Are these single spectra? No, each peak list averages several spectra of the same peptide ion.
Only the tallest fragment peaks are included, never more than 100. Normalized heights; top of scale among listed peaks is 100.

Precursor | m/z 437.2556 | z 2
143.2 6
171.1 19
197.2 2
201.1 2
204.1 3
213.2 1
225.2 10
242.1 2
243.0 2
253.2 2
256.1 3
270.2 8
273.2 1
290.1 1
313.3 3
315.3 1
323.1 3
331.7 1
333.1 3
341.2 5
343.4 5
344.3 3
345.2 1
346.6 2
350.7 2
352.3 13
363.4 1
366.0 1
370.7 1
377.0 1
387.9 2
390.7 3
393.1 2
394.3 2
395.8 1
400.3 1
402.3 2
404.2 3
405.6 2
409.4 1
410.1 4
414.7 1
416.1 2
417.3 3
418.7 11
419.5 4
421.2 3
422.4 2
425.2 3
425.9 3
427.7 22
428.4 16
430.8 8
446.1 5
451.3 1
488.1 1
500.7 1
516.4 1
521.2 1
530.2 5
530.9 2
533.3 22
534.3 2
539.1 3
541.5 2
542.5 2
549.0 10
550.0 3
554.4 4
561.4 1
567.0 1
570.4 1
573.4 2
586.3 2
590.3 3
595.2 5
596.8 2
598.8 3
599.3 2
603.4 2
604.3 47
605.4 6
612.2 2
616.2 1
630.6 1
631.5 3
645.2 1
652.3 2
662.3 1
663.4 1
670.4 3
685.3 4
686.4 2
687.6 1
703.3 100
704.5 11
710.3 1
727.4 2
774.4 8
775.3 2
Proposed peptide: VAVASLEGK
Confidence: firm, 99%
Calculated mass: 872.4967 Da
Share of listed intensity explained: 54%
Cleavages seen: 6 of 8
Protein's organism: Schizosaccharomyces pombe
Ion assignments: 143.2 (a2+); 171.1 (b2+); 204.1 (y2+); 270.2 (b3+); 323.1 (b4-H2O+); 333.1 (y3+); 341.2 (b4+); 352.3 (y7++); 428.4 (p-H2O++); 533.3 (y5+); 534.3 (y5+ isotope); 604.3 (y6+); 605.4 (y6+ isotope); 670.4 (b7+); 685.3 (y7-H2O+); 703.3 (y7+); 774.4 (y8+); 775.3 (y8+ isotope)

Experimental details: Sampled organism(s): Schizosaccharomyces pombe. Peptides were fragmented with CID. Expect fragment mass errors of up to 0.5 m/z.